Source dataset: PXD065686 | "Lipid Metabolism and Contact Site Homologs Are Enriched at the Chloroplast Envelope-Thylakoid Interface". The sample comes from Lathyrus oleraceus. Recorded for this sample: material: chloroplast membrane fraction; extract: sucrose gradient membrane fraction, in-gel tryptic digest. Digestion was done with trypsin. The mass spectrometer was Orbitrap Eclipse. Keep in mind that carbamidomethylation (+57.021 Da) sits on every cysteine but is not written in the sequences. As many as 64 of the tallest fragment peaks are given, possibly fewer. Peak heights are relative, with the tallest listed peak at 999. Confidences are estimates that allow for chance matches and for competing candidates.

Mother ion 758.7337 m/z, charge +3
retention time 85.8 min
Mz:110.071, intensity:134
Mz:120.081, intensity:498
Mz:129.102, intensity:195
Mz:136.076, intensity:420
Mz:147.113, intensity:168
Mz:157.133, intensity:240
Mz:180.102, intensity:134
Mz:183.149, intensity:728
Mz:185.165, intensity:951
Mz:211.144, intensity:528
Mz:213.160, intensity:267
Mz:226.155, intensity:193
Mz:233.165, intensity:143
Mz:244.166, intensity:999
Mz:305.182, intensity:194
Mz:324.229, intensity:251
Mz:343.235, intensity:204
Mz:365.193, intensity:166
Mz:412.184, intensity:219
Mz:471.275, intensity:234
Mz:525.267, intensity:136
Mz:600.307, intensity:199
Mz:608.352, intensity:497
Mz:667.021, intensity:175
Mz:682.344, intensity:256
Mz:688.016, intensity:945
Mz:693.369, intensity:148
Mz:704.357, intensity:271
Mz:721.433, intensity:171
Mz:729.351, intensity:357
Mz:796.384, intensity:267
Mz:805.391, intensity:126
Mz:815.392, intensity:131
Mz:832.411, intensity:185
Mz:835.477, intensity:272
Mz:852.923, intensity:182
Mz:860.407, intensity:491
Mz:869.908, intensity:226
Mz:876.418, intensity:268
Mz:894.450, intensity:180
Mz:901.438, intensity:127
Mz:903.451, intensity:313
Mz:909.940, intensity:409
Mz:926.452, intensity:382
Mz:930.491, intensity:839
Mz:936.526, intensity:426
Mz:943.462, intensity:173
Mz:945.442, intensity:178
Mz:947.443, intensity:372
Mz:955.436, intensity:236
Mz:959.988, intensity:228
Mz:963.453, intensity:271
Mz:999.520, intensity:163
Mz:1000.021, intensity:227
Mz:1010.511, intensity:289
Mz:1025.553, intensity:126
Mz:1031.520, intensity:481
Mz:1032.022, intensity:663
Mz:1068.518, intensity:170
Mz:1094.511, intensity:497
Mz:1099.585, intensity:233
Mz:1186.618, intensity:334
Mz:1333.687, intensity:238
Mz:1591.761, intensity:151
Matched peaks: 110.07 imm H | 120.08 imm F | 129.10 y1-H2O+ | 136.08 imm Y | 147.11 y1+ | 185.17 a2+ | 213.16 b2+ | 226.16 y2-H2O+ | 244.17 y2+ | 324.23 int PLL | 343.24 y3+ | 365.19 int NIH | 600.31 int PLLM(+15.99)E | 608.35 y5+ | 688.02 y17+++ | 721.43 y6+ | 729.35 int PLLM(+15.99)EE | 796.38 y13++ | 835.48 y7+ | 869.91 y14++ | 894.45 y15-CH4SO++ | 926.45 y15++ | 936.53 y8+ | 999.52 y17-CH4SO++ | 1000.02 y17-CH4SO++ isotope | 1031.52 y17++ | 1032.02 y17++ isotope | 1099.59 y9+ | 1186.62 y10+ | 1333.69 y11+ | 1591.76 y13+
Peptide matches:
1. IVPLLM(+15.99)EEFSYTNIHQVPK (prob. 0.99)
Mods: oxidation on M6; Formula: C105H164N24O30S; Calculated monoisotopic mass: 2273.1766 Da; Explained intensity: 55%; Backbone bonds with an ion: 14 of 18; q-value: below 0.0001; From protein: Large ribosomal subunit protein uL5c (KIW84_033537, A0A9D4XXV9); Residues: 75-93; Taxon: Pisum sativum